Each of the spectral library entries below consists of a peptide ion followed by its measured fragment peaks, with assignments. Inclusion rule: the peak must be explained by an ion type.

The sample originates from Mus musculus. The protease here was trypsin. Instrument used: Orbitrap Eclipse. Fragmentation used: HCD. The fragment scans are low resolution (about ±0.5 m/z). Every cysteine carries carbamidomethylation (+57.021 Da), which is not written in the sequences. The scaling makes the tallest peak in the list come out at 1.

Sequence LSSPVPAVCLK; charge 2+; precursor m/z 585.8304
[
183.0 = 0.113 <b(2)-H2O>
201.1 = 0.470 <b(2)>
243.2 = 0.049 <y(2)-NH3>
260.1 = 0.156 <a(3) or y(2)>
270.1 = 0.058 <b(3)-H2O>
344.2 = 0.100 <y(6)++>
420.3 = 0.045 <y(3)>
442.2 = 0.054 <y(8)++>
519.4 = 0.044 <y(4)>
687.4 = 0.537 <y(6)>
883.5 = 0.108 <y(8)>
970.5 = 0.768 <y(9)>
971.4 = 0.078 <y(9) 13C>
1039.5 = 0.073 <y(10)-H2O>
1057.5 = 1.000 <y(10)>
1058.3 = 0.073 <y(10) 13C>
]
Reliability: firm

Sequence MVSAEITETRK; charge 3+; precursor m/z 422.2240
[
203.1 = 0.998 <a(2)>
231.1 = 0.138 <b(2)>
371.2 = 0.053 <b(4)-H2O>
374.3 = 0.123 <y(6)++>
387.2 = 0.106 <y(3)-NH3>
404.2 = 0.257 <y(3)>
429.9 = 0.242 <y(7)-H2O++>
439.0 = 0.171 <y(7)++>
474.5 = 0.190 <y(8)++>
515.3 = 0.053 <y(4)-H2O>
517.9 = 0.657 <y(9)++>
533.3 = 0.304 <y(4)>
567.4 = 0.183 <y(10)++>
634.5 = 1.000 <y(5)>
635.6 = 0.175 <y(5) 13C>
730.4 = 0.087 <y(6)-NH3>
747.4 = 0.443 <y(6)>
748.3 = 0.120 <y(6) 13C>
858.4 = 0.061 <y(7)-H2O>
876.5 = 0.278 <y(7)>
877.4 = 0.114 <y(7) 13C>
947.5 = 0.136 <y(8)>
1034.6 = 0.080 <y(9)>
]
Reliability: firm